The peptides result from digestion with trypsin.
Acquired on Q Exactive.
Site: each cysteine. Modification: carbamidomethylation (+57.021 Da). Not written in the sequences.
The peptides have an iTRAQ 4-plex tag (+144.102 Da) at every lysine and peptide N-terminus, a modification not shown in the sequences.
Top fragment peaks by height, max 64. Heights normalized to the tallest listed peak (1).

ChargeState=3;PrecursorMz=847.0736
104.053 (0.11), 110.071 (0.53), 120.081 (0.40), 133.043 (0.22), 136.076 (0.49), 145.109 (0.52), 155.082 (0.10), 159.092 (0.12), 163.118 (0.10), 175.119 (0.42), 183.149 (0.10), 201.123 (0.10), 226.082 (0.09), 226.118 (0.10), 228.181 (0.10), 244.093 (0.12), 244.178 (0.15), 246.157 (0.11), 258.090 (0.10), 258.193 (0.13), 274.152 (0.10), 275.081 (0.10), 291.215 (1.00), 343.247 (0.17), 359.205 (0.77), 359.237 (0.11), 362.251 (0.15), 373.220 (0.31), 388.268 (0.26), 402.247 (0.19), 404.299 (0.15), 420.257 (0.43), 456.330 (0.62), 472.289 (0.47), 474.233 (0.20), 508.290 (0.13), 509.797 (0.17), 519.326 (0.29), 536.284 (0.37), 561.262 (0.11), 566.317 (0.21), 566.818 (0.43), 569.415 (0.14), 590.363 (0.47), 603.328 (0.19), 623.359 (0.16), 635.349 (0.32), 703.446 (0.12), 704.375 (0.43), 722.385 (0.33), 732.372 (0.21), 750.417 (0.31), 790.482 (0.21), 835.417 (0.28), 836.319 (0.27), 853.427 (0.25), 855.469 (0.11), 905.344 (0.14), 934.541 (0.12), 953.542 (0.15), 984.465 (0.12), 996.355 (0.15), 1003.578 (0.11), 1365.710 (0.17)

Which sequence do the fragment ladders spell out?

The 3+ precursor at m/z 847.0736 corresponds to a neutral mass of 2538.199 Da.

y series read C-terminus first; origin at water plus a proton (19.018):
y1 291.215: +272.197 = K(+144.10)
y2 420.257: +129.042 = E
y3 519.326: +99.069 = V
y4 590.363: +71.037 = A
y5 703.446: +113.083 = L/I
y6 790.482: +87.036 = S
y7 953.542: +163.060 = Y
Beyond the last y ion, up to the whole peptide (MH+): 1585.66 = an unassigned stretch

For the b series, read from the N-terminus and start from a proton (1.007):
b1 258.193: +257.186 = L/I with the terminal +144.10
b2 373.220: +115.027 = D
b3 536.284: +163.064 = Y
b4 635.349: +99.065 = V
b5 722.385: +87.036 = S
b6 853.427: +131.042 = M
b7 984.465: +131.038 = M

Joining the ladders at b 984.465 and y 953.542: 602.21 = an unassigned stretch

Putting the steps together: LDYVSMM[602.21]YSLAVEK. This is not a full sequence. Each L may be isoleucine.

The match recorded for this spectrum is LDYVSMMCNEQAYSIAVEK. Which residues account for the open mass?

- C[Carbamidomethyl]NEQA: calculated 602.212, observed 602.21
Its calculated mass is 2538.205 Da, and the precursor gives 2538.199.

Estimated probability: 0.99
Assigned peaks: y1 291.22; whole tag 145.11; immonium Y 136.08; y4 590.36; b5-H2O 704.38; y2 420.26; b3 536.28; b5 722.39; b4 635.35; b2 373.22; y3 519.33; b6-H2O 835.42; b6 853.43; immonium C(cam) 133.04; y6 790.48; y2-H2O 402.25; y7 953.54; a3 508.29; b1 258.19; b7 984.47; y5 703.45; immonium M 104.05